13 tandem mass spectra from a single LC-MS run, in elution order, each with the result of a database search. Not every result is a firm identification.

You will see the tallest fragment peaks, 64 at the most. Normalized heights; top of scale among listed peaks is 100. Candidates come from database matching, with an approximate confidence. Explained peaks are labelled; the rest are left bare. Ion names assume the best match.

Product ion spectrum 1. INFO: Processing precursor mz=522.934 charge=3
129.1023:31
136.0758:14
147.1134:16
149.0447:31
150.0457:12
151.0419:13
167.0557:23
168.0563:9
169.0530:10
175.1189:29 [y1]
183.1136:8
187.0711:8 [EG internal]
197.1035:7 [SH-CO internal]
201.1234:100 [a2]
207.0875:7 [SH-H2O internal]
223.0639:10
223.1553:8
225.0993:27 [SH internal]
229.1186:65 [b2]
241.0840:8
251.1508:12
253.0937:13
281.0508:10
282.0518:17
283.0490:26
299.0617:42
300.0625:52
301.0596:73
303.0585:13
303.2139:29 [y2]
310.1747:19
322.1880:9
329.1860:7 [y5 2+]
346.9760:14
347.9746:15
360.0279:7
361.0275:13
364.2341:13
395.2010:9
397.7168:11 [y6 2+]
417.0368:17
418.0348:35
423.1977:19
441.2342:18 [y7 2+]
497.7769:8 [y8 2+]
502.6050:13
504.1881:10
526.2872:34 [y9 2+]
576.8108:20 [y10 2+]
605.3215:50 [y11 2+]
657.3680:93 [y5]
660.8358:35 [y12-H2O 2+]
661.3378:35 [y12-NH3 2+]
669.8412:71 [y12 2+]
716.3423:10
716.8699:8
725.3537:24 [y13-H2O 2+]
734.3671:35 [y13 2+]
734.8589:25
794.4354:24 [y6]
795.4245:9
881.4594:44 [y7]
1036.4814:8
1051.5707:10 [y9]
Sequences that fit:
1. VEEGTGISHPQEKR: confident
Chemical formula: C65H107N21O24
Calculated monoisotopic mass: 1565.7798 Da
Order taken from the database: P10-E12

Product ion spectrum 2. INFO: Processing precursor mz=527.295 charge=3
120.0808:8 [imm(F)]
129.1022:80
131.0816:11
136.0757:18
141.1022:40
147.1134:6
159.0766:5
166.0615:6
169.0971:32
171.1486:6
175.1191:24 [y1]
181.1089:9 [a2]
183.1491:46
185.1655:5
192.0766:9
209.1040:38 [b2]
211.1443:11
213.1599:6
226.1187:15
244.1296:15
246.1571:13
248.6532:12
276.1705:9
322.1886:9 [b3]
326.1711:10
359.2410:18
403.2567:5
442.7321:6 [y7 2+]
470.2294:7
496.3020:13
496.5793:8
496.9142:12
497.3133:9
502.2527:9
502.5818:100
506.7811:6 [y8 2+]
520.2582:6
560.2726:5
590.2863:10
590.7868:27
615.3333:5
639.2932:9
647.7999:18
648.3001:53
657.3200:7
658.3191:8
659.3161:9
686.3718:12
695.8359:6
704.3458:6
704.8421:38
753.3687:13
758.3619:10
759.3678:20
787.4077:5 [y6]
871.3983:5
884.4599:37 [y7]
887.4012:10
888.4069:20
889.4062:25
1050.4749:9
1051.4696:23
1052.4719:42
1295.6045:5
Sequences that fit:
1. AHIVFKPNLQQQ[Deamidated]R: doubtful
2. AHIVFKPNLQQ[Deamidated]QR: doubtful
3. AHIVFKPNLQ[Deamidated]QQR: doubtful
Positional isomers that this scan does not fully resolve.
Protein match: Inter-alpha-trypsin inhibitor heavy chain 2 (itih2, A0A8C4NZU9)

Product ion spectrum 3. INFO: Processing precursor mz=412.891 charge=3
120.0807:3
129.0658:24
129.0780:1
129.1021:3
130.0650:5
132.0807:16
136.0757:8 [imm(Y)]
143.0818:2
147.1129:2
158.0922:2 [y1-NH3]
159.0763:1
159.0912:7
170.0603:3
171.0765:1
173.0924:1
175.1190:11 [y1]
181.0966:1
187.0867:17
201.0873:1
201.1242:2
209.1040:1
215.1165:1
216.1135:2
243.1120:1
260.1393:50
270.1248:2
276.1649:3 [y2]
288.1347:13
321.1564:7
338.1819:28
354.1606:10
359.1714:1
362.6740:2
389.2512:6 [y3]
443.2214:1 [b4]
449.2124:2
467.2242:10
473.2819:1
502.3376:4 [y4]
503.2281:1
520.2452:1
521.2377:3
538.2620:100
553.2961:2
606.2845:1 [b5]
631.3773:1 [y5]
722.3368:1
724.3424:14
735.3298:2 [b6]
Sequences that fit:
1. KQ[Deamidated]GQYEILTR: tentative
2. KQGQ[Deamidated]YEILTR: doubtful
Positional isomers that this scan does not fully resolve.

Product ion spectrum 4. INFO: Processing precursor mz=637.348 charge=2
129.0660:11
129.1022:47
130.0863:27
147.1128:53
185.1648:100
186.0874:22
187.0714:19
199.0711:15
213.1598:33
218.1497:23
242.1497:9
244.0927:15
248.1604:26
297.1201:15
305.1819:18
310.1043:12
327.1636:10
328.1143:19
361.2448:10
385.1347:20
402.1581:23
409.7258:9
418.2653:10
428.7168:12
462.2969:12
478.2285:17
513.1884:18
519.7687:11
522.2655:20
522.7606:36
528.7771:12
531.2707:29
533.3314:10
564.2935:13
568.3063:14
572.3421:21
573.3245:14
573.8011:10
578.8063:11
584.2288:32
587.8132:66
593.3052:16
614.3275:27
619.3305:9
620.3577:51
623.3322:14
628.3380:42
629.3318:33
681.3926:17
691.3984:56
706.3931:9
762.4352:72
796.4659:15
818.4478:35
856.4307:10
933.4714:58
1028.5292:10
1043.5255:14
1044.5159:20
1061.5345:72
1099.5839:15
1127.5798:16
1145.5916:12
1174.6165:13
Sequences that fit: none found

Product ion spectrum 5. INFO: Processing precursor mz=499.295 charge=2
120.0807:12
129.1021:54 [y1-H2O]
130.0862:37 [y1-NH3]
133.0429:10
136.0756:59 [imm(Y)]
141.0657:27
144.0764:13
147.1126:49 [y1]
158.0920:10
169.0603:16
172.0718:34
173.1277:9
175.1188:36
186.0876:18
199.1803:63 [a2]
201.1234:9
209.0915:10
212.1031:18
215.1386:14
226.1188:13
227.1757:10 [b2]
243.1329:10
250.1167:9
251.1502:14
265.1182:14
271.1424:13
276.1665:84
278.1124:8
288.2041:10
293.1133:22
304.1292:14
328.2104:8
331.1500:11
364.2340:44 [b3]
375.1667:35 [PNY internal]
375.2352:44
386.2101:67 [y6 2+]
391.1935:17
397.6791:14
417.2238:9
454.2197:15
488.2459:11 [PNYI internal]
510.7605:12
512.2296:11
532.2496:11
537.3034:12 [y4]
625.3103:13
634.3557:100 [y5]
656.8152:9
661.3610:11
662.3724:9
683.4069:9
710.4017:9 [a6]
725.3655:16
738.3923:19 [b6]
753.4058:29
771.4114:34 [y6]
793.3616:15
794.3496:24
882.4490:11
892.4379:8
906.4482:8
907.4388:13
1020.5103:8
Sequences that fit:
1. IIHPNYIK: confident
Chemical formula: C48H76N12O11
Calculated monoisotopic mass: 996.5757 Da
Order taken from the database: N5-Y6

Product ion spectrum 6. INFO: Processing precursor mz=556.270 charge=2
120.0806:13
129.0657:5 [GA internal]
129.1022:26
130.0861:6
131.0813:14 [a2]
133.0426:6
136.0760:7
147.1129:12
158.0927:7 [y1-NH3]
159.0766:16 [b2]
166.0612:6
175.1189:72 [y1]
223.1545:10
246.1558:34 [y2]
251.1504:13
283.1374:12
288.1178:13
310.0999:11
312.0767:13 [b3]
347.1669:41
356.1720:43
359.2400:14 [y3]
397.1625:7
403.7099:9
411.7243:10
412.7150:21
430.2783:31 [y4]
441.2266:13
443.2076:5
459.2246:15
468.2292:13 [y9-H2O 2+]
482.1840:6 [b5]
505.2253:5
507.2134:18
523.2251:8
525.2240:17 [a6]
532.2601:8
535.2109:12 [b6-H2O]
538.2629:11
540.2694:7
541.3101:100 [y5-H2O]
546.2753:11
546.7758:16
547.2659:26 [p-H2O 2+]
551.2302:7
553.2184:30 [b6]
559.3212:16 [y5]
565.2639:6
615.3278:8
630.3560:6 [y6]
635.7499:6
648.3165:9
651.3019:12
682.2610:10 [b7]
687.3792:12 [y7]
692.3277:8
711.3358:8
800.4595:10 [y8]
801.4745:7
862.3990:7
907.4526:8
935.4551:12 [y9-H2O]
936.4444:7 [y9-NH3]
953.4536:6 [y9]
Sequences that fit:
1. SAEIGAEALAR, carrying an aluminium ion in place of three protons (+23.958 Da) at an undetermined site: fairly confident
Protein match: Globin domain-containing protein (LOC127357144, A0A8P4KR17)

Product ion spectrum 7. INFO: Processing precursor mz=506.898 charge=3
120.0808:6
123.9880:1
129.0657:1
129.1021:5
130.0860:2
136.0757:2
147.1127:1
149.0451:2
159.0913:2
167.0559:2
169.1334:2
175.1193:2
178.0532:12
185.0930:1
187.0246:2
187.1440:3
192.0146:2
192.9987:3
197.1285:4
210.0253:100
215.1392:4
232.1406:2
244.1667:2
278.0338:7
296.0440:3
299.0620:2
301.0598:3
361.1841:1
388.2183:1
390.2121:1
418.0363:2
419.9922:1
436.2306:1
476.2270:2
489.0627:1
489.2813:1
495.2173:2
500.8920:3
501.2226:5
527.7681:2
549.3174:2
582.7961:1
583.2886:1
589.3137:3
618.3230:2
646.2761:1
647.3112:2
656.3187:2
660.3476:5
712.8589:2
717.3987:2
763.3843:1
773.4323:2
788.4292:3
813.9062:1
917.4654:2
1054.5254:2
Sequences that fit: not identified

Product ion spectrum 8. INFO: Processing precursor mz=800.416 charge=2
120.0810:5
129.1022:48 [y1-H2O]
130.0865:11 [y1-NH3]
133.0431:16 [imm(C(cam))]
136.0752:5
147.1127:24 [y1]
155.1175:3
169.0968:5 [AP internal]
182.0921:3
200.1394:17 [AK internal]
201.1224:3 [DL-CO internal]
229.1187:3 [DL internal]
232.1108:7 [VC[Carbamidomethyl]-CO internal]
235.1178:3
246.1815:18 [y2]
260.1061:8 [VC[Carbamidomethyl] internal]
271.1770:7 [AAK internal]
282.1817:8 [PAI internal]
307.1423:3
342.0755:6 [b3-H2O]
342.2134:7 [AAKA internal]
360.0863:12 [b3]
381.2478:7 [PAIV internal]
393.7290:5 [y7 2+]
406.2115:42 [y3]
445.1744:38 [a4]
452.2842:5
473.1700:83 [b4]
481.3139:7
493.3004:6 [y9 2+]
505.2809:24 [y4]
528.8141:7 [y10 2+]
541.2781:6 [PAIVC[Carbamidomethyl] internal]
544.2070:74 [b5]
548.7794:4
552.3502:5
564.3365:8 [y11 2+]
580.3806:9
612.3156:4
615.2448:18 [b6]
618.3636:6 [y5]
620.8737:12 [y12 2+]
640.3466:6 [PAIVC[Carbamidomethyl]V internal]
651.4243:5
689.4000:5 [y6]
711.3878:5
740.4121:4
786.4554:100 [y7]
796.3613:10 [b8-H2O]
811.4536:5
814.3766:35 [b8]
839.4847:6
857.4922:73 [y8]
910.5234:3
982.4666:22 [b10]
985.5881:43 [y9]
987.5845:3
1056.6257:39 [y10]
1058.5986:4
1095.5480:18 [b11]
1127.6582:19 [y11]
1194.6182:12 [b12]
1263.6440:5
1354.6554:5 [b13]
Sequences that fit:
1. C[Pyro-carbamidomethyl]TDLAAKAPAIVC[Carbamidomethyl]VK: leaning

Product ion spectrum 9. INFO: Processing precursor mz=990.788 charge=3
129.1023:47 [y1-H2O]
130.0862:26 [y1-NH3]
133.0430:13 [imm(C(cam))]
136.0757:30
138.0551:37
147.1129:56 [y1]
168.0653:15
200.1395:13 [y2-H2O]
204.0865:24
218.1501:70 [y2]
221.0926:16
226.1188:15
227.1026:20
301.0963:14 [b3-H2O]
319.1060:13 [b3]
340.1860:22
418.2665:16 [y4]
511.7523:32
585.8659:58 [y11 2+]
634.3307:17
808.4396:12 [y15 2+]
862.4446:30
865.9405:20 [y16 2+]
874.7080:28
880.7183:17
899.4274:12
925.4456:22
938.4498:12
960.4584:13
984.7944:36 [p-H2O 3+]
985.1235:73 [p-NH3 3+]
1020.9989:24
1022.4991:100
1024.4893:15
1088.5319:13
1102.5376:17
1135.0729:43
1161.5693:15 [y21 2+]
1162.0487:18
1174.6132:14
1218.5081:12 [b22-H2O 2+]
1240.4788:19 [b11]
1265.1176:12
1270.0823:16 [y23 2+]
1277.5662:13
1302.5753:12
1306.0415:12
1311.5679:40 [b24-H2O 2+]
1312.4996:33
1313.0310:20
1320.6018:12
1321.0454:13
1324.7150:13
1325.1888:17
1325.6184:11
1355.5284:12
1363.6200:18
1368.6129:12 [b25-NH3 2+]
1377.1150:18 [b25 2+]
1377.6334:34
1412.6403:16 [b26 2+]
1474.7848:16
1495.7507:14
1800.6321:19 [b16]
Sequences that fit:
1. ASC[Carbamidomethyl]LGC[Carbamidomethyl]PVEIDDNSEDLRSPLSVSIAK and a calcium ion in place of two protons (+37.947 Da), position not fixed by the fragments: tentative

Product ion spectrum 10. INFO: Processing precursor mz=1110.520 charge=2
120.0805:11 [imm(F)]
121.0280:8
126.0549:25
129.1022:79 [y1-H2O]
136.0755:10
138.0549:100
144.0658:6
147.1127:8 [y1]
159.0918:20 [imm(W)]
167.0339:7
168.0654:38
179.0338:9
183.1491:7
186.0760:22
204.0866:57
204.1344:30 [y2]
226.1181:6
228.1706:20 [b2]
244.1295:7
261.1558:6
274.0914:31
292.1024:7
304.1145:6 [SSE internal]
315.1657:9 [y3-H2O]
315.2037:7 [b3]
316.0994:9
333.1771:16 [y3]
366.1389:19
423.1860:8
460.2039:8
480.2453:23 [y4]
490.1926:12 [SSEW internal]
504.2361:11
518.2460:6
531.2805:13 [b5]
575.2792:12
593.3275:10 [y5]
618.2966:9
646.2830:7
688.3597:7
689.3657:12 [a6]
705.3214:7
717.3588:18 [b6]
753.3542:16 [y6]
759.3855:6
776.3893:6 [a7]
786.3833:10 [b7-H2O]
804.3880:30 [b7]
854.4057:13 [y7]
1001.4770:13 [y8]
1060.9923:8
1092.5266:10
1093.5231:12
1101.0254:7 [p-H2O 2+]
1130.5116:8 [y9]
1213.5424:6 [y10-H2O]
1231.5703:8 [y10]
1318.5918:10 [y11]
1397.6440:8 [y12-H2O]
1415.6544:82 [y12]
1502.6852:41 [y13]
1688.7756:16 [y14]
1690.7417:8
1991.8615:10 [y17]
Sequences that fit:
1. VKSSEWSPSTEFTC[Carbamidomethyl]LFEGK isolated at M+1: confident
Chemical formula: C99H147N23O33S
Calculated monoisotopic mass: 2218.0252 Da
Protein match: Ig-like domain-containing protein (A0A8C4IS96)
Order taken from the database: V1-K2, S4-E5

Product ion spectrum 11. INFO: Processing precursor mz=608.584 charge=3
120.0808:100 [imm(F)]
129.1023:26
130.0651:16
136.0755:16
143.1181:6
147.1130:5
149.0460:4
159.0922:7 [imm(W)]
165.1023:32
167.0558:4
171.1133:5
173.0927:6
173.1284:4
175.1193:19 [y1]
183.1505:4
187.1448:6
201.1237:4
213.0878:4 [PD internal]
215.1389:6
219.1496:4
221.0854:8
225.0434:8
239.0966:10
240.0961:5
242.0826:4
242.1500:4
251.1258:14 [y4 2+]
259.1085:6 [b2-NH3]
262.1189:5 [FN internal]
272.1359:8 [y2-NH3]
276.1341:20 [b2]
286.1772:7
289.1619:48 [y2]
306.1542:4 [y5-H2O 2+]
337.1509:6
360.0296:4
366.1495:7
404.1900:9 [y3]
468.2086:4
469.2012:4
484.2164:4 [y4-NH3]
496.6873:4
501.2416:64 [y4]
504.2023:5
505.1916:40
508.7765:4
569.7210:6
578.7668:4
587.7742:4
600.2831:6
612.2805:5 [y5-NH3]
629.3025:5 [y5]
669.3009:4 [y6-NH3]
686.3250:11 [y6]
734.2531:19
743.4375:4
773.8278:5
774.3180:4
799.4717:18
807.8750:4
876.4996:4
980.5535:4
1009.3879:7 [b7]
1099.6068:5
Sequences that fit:
1. FQFNFWDEGQPDNR and an aluminium ion in place of three protons (+23.958 Da), position not fixed by the fragments: fairly confident

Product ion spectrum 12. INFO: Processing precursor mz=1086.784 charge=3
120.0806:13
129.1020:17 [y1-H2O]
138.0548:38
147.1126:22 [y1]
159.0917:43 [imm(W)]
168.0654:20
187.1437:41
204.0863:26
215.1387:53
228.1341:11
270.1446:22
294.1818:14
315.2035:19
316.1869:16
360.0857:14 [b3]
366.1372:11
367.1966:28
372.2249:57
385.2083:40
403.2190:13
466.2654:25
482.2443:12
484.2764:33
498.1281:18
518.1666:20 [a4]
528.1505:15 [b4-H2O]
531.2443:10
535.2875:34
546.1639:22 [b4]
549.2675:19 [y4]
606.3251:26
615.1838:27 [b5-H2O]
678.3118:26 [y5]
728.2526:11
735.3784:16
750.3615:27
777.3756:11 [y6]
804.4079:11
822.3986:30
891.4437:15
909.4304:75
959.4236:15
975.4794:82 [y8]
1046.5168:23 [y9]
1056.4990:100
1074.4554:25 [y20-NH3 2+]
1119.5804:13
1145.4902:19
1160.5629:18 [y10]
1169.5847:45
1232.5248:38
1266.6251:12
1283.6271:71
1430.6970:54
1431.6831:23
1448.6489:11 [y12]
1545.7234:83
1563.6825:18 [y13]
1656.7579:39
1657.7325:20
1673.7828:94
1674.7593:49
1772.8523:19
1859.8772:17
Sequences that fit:
1. C[Pyro-carbamidomethyl]DTWSINSM[Oxidation]GADGTTVDC[Carbamidomethyl]QNAPTVEEC[Carbamidomethyl]LK: tentative

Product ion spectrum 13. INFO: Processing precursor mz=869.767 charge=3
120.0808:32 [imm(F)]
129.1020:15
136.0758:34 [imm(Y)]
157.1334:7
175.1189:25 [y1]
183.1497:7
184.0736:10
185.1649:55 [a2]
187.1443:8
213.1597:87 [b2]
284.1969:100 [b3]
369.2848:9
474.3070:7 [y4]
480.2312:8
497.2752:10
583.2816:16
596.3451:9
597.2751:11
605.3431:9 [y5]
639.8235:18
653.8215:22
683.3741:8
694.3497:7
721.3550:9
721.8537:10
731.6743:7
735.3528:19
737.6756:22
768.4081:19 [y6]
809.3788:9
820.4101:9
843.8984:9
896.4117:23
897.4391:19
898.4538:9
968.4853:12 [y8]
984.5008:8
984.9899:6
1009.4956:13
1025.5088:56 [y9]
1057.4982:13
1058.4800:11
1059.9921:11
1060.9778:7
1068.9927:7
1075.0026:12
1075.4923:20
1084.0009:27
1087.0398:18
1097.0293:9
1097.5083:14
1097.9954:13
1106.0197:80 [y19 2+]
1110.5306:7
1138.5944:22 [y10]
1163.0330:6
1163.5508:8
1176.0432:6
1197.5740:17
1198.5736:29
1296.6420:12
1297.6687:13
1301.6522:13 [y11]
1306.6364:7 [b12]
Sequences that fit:
1. LVALPPNTDSFLYLGAEYMSIVR plus a calcium ion in place of two protons (+37.947 Da), site not determined: fairly confident

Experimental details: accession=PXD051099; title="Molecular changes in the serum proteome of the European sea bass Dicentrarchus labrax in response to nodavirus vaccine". This sample is of Dicentrarchus labrax origin. The sample: material: blood serum. Peptides were produced with trypsin as the protease. Instrument = Orbitrap Exploris 480.